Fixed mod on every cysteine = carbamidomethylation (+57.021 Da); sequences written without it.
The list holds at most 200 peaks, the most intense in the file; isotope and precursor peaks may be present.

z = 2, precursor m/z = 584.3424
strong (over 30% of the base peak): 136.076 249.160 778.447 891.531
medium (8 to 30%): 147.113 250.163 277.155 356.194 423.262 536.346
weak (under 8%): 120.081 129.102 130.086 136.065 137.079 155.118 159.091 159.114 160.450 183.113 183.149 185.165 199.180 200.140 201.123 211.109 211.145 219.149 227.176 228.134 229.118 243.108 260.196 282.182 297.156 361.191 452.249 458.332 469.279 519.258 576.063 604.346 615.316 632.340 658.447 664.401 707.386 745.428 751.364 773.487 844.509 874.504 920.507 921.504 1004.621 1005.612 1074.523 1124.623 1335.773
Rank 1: YILNQLYIK (confidence 0.99)
Chemical formula: C57H90N12O14
Calculated mass: 1166.6699 Da
Share of listed intensity explained: 87%
Protein's organism: Trichoplusia ni
Fragment assignments: [(147.113, "y1"), (260.196, "y2"), (423.262, "y3"), (536.346, "y4"), (664.401, "y5"), (778.447, "y6"), (891.531, "y7"), (1004.621, "y8"), (277.155, "b2"), (632.340, "b5"), (745.428, "b6"), (129.102, "y1-H2O"), (130.086, "y1-NH3"), (874.504, "y7-NH3"), (615.316, "b5-NH3"), (249.160, "a2"), (604.346, "a5"), (199.180, "internal IL-CO"), (200.140, "internal LN-CO"), (227.176, "internal IL"), (228.134, "internal LN"), (243.108, "internal NQ"), (356.194, "internal LNQ"), (469.279, "internal ILNQ"), (519.258, "internal NQLY"), (136.076, "imm. Y"), (137.079, "imm. Y M+1"), (250.163, "a2 M+1")]

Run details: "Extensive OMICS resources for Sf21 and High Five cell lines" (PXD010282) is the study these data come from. The study's record names Spodoptera frugiperda and Trichoplusia ni. Recorded for this sample: strain: High Five; material: cells; extract: tryptic peptides, high pH reversed-phase prefractionated; method: MaxQuant Andromeda peak list, HCD FTMS. The digestion used trypsin. Charge deconvolution was applied to those fragments whose charge was readable.